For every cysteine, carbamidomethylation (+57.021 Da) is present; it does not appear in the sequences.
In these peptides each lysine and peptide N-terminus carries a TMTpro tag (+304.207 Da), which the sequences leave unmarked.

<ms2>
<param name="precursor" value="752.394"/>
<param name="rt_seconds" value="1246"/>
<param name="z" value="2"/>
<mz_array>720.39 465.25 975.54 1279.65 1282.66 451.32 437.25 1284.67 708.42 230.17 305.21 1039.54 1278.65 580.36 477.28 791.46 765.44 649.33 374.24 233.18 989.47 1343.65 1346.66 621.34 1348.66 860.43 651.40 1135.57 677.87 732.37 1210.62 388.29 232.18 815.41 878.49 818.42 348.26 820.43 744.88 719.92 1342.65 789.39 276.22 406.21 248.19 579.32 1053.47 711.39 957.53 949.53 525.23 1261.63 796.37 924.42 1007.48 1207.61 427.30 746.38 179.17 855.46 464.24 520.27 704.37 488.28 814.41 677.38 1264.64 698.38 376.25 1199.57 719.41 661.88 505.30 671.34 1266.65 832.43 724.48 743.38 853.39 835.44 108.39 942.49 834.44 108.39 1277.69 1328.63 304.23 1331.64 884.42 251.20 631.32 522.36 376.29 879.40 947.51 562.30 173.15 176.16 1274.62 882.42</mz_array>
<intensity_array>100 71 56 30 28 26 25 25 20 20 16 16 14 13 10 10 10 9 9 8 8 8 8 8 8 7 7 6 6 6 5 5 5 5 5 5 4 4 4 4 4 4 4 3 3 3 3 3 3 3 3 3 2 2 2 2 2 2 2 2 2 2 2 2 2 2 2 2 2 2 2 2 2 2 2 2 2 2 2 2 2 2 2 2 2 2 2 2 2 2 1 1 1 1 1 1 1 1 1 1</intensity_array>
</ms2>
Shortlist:
1. CPSM[+15.9949]GAEK, probability 99%
Chemical formula: C50[13C]14H108N12[15N]4O20S2 | Intensity explained: 56% | Backbone bonds with an ion: 7 of 7 | Source protein: Glycylpeptide N-tetradecanoyltransferase 1 (NMT1, P30419) | Protein positions: 483-490 | Protein's organism: Homo sapiens | Measured neutral mass: 1502.773 Da | Order not shown by the fragments: none
Explained peaks:
- 305.21: intact tag
- 437.25: a(1)
- 451.32: y(1)
- 465.25: b(1)
- 488.28: y(7)-CH4SO++
- 520.27: y(7)++
- 562.30: b(2)
- 580.36: y(2)
- 621.34: a(3)
- 631.32: b(3)-H2O
- 649.33: b(3)
- 651.40: y(3)
- 708.42: y(4)
- 720.39: p-CH4SO++
- 732.37: b(4)-CH4SO
- 789.39: b(5)-CH4SO
- 791.46: y(5)-CH4SO
- 796.37: b(4)
- 853.39: b(5)
- 855.46: y(5)
- 860.43: b(6)-CH4SO
- 878.49: y(6)-CH4SO
- 924.42: b(6)
- 942.49: y(6)
- 975.54: y(7)-CH4SO
- 989.47: b(7)-CH4SO
- 1039.54: y(7)
- 1053.47: b(7)

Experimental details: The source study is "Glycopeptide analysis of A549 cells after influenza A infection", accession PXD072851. The sample: organism: Homo sapiens; influenza A virus; strain: A549; material: cells; fraction: F13. The protease here was trypsin. The technique used to fragment the peptides was HCD.